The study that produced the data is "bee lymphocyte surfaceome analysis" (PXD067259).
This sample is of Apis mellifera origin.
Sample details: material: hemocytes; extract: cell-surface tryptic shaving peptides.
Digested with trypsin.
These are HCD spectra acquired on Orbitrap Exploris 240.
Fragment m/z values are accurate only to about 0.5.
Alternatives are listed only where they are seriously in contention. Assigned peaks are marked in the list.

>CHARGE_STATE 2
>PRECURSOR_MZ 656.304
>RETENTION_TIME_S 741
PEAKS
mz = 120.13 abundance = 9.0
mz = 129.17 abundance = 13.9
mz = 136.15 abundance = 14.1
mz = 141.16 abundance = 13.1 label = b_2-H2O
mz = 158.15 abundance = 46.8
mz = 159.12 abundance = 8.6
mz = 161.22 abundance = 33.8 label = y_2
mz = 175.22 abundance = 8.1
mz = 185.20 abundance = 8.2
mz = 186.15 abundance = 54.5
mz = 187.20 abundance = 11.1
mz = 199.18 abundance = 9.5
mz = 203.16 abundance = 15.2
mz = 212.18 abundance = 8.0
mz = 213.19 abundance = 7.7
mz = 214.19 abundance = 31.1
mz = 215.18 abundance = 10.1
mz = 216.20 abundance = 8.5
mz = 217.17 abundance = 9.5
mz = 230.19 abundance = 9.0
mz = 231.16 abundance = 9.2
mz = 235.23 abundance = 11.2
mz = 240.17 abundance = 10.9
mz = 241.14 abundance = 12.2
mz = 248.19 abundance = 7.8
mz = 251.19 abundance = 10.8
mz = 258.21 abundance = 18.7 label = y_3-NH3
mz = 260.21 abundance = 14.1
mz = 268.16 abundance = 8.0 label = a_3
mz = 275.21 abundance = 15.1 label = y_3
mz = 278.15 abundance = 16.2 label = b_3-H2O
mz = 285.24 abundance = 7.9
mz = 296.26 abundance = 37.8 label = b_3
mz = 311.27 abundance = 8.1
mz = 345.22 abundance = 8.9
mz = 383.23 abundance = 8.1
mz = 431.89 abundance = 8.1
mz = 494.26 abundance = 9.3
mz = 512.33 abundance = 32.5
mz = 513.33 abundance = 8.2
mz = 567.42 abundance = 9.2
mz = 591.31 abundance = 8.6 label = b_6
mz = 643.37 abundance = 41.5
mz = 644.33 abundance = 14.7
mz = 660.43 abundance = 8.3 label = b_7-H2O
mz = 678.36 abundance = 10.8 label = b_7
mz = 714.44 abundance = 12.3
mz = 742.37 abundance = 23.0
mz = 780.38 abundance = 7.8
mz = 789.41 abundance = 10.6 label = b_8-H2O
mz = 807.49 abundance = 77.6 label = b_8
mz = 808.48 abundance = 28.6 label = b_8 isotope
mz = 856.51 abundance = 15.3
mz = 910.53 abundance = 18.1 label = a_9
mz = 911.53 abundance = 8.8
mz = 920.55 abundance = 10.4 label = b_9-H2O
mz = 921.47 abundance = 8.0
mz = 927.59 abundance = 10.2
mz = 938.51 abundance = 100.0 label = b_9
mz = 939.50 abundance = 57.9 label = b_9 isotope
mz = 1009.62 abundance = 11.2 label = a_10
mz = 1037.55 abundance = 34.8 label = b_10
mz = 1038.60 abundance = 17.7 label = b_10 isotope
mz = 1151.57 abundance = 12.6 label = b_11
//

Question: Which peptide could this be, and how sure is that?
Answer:
  ASHPPTSEMVNAA 99%

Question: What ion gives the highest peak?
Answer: That peak, m/z 938.51, is b_9: the first 9 residues (ASHPPTSEM), charge 1+.

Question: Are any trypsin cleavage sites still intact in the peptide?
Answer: Count: 0.

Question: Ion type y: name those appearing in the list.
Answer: y2 and y3.